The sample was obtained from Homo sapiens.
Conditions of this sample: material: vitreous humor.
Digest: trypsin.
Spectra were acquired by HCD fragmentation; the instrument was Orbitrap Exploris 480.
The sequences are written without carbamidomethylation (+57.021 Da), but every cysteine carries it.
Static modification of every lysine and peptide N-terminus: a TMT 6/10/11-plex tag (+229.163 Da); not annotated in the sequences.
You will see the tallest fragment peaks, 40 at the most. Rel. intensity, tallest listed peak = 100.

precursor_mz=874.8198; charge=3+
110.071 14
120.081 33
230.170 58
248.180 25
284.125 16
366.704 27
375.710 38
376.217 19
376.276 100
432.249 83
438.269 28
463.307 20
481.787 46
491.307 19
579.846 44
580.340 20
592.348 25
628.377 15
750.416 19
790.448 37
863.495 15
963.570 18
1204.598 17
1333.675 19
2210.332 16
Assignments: 110.071 immonium H, 230.170 tag ion, 366.704 b5-H2O++, 375.710 b5++, 376.276 y1, 432.249 b6++, 438.269 b2, 481.787 b7++, 491.307 y2, 579.846 b9-H2O++, 580.340 b9-NH3++, 750.416 b5, 790.448 y5, 863.495 b6, 1333.675 y10
Possible sequences:
1. AHPSQLVLTLEGEDLGELDK [90%]
Matched intensity: 74% | Cleavages seen: 8 of 19 | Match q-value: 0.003 | Source protein: Calsyntenin-1 (CLSTN1, O94985) | Residues: 581-600 | Cleavage: one end was not made by the enzyme